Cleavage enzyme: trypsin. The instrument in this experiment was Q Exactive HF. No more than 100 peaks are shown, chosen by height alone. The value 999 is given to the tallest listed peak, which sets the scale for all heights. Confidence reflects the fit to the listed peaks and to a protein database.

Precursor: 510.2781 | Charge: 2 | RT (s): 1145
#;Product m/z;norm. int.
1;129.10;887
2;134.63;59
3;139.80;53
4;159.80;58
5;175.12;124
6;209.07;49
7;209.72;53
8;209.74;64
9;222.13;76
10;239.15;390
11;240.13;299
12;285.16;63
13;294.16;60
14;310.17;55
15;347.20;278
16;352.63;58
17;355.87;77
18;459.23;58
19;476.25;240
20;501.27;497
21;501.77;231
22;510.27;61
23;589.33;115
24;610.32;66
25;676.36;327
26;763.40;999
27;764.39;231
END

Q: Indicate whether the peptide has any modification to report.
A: None.

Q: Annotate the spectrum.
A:
175.12,y1
239.15,b2-H2O
240.13,b2-NH3
347.20,y3
476.25,y4
501.27,precursor-H2O++
501.77,precursor-NH3++
510.27,precursor++
589.33,y5
676.36,y6
763.40,y7
764.39,y7 isotope

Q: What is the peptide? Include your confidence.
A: QKSSLEATR (99%)

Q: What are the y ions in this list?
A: y1, y3, y4, y5, y6 and y7.

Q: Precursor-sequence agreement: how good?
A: The calculated m/z comes out at 510.2776, for an error of +0.9 ppm.

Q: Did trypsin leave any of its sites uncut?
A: 1 altogether: after K2.

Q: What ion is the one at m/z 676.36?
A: Peak at m/z 676.36, assigned y6: the last 6 residues (SLEATR), charge 1+.